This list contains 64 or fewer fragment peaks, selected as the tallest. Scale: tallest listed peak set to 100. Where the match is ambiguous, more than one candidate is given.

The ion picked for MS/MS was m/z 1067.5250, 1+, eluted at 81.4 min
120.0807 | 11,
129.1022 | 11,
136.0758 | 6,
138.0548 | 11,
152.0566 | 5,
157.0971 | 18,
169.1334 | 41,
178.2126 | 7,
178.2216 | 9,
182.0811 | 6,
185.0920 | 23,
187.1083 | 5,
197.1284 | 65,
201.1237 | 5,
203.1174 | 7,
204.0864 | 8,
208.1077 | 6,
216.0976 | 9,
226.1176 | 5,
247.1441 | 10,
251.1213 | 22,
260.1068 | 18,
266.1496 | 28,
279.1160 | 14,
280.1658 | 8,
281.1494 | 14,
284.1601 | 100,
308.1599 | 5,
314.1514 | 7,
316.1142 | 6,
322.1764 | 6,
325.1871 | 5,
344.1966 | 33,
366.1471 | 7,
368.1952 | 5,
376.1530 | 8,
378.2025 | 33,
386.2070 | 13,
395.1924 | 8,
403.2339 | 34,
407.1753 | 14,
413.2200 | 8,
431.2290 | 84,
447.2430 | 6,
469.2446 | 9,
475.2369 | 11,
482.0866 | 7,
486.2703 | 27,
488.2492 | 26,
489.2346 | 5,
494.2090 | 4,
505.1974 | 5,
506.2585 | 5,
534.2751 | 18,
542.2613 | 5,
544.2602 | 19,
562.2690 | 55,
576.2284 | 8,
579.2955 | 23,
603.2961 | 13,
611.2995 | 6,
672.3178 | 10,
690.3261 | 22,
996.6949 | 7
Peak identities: 182.0811 y1 | 281.1494 y2 | 378.2025 y3 | 506.2585 y4 | 185.0920 b2 | 284.1601 b3 | 431.2290 b4 | 562.2690 b5 | 690.3261 b6 | 488.2492 y4-18 | 489.2346 y4-17 | 413.2200 b4-18 | 544.2602 b5-18 | 672.3178 b6-18 | 157.0971 a2 | 403.2339 a4 | 534.2751 a5 | 169.1334 internal-PV-28 | 197.1284 internal-PV | 226.1176 internal-QP | 247.1441 internal-VF | 251.1213 internal-FM-28 | 260.1068 internal-MQ | 279.1160 internal-FM | 325.1871 internal-QPV | 344.1966 internal-PVF | 407.1753 internal-FMQ | 475.2369 internal-PVFM | 603.2961 internal-PVFMQ | 120.0807 immonium F | 136.0758 immonium Y
Proposed sequence: SPVFMQPVY, probability 0.99
Chemical formula: C51H74N10O13S
Monoisotopic mass: 1066.5158 Da
Precursor mass error: +1.8 ppm
Cleavages seen: 7 of 8
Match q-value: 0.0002
Species: Homo sapiens
Observed mass: 1066.518 Da

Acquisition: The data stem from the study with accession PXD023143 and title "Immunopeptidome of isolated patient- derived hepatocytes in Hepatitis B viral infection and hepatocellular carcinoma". Sample from Homo sapiens. Sample conditions: extract: HLA-I bound peptides (immunoprecipitation). No protease digestion was performed before the peptides were measured. Spectra from Orbitrap Fusion Lumos, fragmentation method HCD.